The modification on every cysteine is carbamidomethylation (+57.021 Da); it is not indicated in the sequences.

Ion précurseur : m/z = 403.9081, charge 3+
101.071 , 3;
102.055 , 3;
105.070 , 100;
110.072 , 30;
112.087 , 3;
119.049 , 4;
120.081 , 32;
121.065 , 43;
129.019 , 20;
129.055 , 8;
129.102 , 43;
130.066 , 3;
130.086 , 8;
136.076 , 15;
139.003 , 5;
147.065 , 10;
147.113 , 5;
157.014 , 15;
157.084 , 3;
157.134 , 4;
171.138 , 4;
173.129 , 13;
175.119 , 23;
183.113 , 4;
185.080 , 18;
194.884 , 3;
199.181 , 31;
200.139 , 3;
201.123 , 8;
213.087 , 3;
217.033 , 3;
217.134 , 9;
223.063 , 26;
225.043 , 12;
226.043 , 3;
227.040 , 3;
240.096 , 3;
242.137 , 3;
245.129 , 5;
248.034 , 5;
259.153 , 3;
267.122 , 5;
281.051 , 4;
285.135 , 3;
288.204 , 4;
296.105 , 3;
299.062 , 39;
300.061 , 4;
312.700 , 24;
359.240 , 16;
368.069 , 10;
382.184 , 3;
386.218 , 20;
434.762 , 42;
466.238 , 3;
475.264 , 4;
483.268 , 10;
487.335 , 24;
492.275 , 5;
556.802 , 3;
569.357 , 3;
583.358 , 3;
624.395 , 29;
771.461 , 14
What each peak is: 175.119: y1 +R, 288.204: y2 +I, 359.240: y3 +A, 487.335: y4 +K, 624.395: y5 +H, 312.700: y5++, 771.461: y6 +F, 434.762: y7++ +P, 492.275: y8++ +D, 483.268: y8-H2O++, 199.181: a2, 382.184: int. PFH, 110.072: imm H, 112.087: imm R-NH3, 120.081: imm F
ID: LIDPFHKAIR
ID confidence: 0.99
PTMs: none | Elemental formula: C57H92N16O13 | Calculated mass: 1208.7030 Da | Precursor mass error: -0.4 ppm | Explained intensity: 36% | Cleavages seen: 8 of 9 | Neutral mass: 1208.702 Da

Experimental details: This one is from Homo sapiens. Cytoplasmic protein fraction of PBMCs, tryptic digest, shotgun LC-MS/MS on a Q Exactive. Sample conditions: material: peripheral blood mononuclear cells; treatment: inflammatory stimulation plus dexamethasone; extract: cytoplasmic proteins. Fragmentation = HCD.